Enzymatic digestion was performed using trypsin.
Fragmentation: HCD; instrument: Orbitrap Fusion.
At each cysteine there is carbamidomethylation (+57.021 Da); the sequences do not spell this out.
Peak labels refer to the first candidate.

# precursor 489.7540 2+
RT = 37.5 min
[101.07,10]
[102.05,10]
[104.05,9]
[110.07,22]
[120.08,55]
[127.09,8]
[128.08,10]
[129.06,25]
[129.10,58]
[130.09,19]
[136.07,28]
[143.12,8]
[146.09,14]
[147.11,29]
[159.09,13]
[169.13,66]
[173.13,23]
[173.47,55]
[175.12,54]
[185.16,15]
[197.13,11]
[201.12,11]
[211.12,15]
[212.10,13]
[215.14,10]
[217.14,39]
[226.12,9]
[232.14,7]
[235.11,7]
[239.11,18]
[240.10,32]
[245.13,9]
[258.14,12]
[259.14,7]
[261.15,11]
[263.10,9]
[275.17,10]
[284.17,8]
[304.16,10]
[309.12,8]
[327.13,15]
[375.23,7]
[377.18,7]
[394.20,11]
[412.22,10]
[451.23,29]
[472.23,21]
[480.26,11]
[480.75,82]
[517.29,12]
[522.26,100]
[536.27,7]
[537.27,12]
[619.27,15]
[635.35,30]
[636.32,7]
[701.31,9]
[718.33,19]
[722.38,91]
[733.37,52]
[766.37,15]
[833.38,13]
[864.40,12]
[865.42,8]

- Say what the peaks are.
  {"101.07": "a1", "102.05": "imm E", "120.08": "imm F", "175.12": "y1", "239.11": "b2-H2O", "240.10": "b2-NH3", "304.16": "y2", "327.13": "b3-NH3", "451.23": "y3", "480.75": "p-H2O(2+)", "522.26": "y4", "635.35": "y5", "722.38": "y6"}

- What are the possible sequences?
    QQSIAFER (confidence 99%)

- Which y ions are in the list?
  y1, y2, y3, y4, y5 and y6.

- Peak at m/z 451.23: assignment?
  For m/z 451.23, the assignment is y3: the last 3 residues (FER), charge 1+.

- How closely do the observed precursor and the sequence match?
  Referenced to the computed m/z of 489.7538, the error is +0.4 ppm.